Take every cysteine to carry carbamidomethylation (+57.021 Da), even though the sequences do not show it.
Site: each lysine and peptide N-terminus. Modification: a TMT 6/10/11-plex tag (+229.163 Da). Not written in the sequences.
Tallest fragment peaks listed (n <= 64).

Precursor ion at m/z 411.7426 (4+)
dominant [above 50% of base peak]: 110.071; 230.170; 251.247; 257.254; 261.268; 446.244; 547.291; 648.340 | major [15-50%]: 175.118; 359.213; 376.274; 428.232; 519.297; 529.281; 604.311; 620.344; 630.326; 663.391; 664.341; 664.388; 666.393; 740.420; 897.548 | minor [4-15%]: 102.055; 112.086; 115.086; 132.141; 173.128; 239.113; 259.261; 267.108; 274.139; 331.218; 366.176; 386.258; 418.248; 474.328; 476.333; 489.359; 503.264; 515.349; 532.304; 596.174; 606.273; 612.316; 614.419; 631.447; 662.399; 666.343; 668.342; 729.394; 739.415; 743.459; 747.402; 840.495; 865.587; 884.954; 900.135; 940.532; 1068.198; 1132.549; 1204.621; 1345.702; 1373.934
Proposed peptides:
1. ESTTVHEVKR	high
Mods: only the fixed ones; Elemental formula: C65[13C]8H124N18[15N]2O22; Calculated mass: 1642.9408 Da; Precursor mass error: +0.3 ppm; Intensity explained: 50%; Bonds covered: 7 of 9; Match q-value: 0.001; Protein's organism: Mytilus galloprovincialis
Assigned peaks:
110.071 H immonium
230.170 cleaved tag
446.244 b_2
648.340 b_4
547.291 b_3
359.213 b_1
175.118 y_1
620.344 a_4
529.281 b_3-H2O
897.548 y_5
630.326 b_4-H2O
428.232 b_2-H2O
519.297 a_3
331.218 a_1
418.248 a_2
747.402 b_5
366.176 int. VHE
743.459 y_4-NH3
614.419 y_3-NH3
515.349 y_2-NH3
729.394 b_5-H2O
631.447 y_3
102.055 E immonium
112.086 R-NH3 immonium

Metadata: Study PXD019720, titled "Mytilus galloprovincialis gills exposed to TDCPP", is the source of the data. This sample is of Mytilus galloprovincialis origin. Sample details: run type: fraction series; material: gills; mixed conditions: control, solvent control (acetone) and TDCPP 10 µg/L at 7 and 28 days; extract: high pH reversed-phase peptide fraction; fraction: fraction 3. Enzymatic digestion was performed using trypsin. The peptides were measured on LTQ Orbitrap Elite.